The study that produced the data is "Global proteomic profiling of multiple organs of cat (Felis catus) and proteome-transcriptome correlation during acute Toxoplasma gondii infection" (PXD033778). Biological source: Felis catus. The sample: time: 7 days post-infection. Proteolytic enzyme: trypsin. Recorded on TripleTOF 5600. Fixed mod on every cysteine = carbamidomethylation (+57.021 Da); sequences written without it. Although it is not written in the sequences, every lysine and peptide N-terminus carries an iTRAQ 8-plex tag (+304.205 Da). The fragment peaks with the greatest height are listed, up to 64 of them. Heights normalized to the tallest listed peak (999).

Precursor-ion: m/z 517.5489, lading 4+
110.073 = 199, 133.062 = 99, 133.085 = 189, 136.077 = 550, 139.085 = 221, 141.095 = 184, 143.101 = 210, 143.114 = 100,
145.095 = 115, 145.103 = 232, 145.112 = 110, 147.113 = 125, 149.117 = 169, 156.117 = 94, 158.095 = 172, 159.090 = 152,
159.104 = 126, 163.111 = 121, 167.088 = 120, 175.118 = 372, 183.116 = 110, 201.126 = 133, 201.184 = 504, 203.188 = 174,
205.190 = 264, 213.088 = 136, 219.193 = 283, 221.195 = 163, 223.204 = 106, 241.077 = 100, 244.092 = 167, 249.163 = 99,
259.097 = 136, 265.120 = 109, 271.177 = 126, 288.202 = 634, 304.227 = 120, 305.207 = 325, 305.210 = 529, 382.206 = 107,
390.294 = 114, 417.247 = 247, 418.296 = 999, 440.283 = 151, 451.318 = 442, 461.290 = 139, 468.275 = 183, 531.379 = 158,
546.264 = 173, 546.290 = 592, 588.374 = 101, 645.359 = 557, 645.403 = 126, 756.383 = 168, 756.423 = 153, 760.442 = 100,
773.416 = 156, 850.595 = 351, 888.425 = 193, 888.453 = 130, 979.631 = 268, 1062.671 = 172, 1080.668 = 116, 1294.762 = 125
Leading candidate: IKETVDQVEELR
Match probability: 99%
Modified residues: only the fixed ones
Formula: C76[13C]14H155N23[15N]2O29
Monoisotopic mass: 2066.1833 Da
Error: -8.1 ppm
Intensity explained: 42%
From protein: AAA+ ATPase domain-containing protein (DYNC1H1, A0ABI7XU61)
Organism: Felis catus
Observed mass: 2066.166 Da
Order not fixed by the main ion series: none
Annotated peaks: 158.095 -> y(1)-NH3 | 175.118 -> y(1) | 271.177 -> y(2)-NH3 | 288.202 -> y(2) | 305.210 -> tag ion | 390.294 -> a(1) | 417.247 -> y(3) | 418.296 -> b(1) | 546.290 -> y(4) | 645.359 -> y(5) | 756.383 -> y(6)-NH3 | 773.416 -> y(6) | 850.595 -> b(2) | 888.453 -> y(7) | 979.631 -> b(3) | 1062.671 -> b(4)-H2O | 1080.668 -> b(4) | 1294.762 -> b(6)